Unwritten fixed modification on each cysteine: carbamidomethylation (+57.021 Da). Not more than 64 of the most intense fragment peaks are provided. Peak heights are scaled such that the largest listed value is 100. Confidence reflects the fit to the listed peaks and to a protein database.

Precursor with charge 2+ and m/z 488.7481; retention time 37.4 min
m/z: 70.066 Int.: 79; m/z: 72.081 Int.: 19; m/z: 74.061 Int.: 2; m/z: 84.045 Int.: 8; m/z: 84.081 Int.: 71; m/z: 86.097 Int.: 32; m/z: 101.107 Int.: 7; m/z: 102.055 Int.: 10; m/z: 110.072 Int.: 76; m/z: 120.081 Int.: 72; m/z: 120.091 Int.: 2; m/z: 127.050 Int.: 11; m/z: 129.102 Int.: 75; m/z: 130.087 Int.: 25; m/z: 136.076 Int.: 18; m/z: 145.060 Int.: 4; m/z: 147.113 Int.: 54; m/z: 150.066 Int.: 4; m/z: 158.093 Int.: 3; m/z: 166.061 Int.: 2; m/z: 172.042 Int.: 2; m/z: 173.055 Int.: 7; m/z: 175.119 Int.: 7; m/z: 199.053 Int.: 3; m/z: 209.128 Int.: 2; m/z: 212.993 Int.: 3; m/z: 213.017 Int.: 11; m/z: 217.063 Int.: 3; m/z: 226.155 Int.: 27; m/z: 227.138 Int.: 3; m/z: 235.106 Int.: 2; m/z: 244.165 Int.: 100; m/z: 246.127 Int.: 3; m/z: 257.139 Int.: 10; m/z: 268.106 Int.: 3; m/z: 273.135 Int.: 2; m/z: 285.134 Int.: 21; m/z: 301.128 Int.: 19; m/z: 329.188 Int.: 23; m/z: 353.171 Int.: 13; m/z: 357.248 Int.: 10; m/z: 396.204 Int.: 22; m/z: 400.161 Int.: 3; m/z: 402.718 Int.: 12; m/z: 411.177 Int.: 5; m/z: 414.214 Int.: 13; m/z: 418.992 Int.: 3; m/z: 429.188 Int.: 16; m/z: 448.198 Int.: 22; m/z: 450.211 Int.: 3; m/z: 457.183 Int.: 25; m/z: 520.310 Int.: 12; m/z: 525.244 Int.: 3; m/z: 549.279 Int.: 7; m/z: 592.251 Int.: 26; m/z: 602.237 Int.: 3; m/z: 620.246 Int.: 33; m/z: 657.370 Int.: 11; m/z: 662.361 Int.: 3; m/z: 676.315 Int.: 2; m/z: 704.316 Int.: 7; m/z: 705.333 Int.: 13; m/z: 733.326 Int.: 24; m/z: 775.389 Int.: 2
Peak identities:
70.066 → imm P
84.081 → imm K-NH3
86.097 → imm L/I
101.107 → imm K
110.072 → imm H
120.081 → imm F
129.102 → y1-H2O
130.087 → y1-NH3
136.076 → imm Y
145.060 → a2
147.113 → y1
173.055 → b2
226.155 → y2-H2O
227.138 → y2-NH3
244.165 → y2
257.139 → FH-CO internal
273.135 → HY-CO internal
285.134 → FH internal
301.128 → HY internal
329.188 → y5 2+
357.248 → y3
400.161 → DFH internal
402.718 → y6 2+
414.214 → HYL internal
429.188 → a4
448.198 → FHY internal
457.183 → b4
520.310 → y4
592.251 → a5
602.237 → b5-H2O
620.246 → b5
657.370 → y5
705.333 → a6
733.326 → b6
Best match: GDFHYLPK, 0.99
Mods: none
Elemental formula: C47H65N11O12
Theoretical neutral mass: 975.4814 Da
Error: +0.2 ppm
Protein match: phosphoenolpyruvate carboxykinase (GTP) (DPMN_174514, A0A9D4E6I1)
Organism: Dreissena polymorpha
Measured neutral mass: 975.482 Da
Order not shown by the fragments: G1-D2

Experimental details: Species: Dreissena polymorpha. Protease for the digest: trypsin. Data were collected on Q Exactive HF.